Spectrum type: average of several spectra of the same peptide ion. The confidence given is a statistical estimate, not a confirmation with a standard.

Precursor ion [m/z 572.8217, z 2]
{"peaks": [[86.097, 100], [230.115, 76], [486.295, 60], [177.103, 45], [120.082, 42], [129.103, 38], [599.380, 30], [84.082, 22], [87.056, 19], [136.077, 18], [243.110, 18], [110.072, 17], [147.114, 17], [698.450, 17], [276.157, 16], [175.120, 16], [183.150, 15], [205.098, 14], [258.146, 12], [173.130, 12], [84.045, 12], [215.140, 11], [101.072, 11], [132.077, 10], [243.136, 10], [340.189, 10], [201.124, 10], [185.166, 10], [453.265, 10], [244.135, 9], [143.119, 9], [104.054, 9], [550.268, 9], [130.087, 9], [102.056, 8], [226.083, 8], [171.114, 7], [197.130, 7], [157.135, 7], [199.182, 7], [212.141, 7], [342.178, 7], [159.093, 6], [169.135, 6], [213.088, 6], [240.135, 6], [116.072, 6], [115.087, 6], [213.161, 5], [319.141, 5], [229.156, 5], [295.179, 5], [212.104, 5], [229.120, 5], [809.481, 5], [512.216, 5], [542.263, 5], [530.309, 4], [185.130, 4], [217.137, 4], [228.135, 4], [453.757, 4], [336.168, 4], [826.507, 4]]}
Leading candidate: GFNQVLPIEK
Estimated confidence: 99%
Calculated monoisotopic mass: 1143.6288 Da
Interpreted peaks: Imm-E-18 at 84.05, Imm-K-17 at 84.08, Imm-L/I at 86.10, Imm-N at 87.06, Imm-Q at 101.07, Imm-E at 102.06, Imm-F at 120.08, y1-18 at 129.10, y1-17 at 130.09, y1 at 147.11, a2 at 177.10, int(VL-28) at 185.17, b2 at 205.10, int(VL) at 213.16, int(IE-28) at 215.14, int(QV) at 228.14, int(NQ) at 243.11, int(IE) at 243.14, y2-18 at 258.15, y2 at 276.16, b3 at 319.14, int(PIE) at 340.19, int(NQV) at 342.18, y4 at 486.30, y5 at 599.38, y6 at 698.45, y7-17 at 809.48, y7 at 826.51

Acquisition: The analysed material came from Escherichia coli. Ions fragmented via HCD.